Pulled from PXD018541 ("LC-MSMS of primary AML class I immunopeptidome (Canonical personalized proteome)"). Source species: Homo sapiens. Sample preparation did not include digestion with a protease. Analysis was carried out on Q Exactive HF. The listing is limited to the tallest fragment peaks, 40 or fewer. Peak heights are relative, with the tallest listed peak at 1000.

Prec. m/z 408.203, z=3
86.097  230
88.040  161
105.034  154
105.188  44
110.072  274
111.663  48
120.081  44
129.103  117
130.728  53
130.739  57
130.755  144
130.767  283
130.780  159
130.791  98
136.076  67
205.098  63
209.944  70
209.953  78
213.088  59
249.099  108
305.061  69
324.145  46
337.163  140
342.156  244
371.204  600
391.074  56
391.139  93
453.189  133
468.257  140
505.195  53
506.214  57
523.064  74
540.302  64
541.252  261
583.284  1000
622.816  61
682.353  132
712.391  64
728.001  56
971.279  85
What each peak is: y(1) +W (205.098); y(2) +H (342.156); y(4) +AQ (541.252); b(3) +RVD (371.204); b(4) +P (468.257); b(5) +D (583.284); b(6) +V (682.353); y(2)-H2O (324.145); y(3)-NH3 (453.189); b(2)-NH3++ (120.081); int. DP (213.088); int. AQH (337.163); imm(D) (88.040); imm(H) (110.072)
Possible identities:
- RVDPDVAQHW: 99%
Explained intensity: 57%; Protein match: NF-kappa-B inhibitor-interacting Ras-like protein 2 (NKIRAS2, Q9NYR9); Residues: 129-138; Taxon: Homo sapiens; Measured neutral mass: 1221.587 Da; Order not shown by the fragments: R1-D3, A7-Q8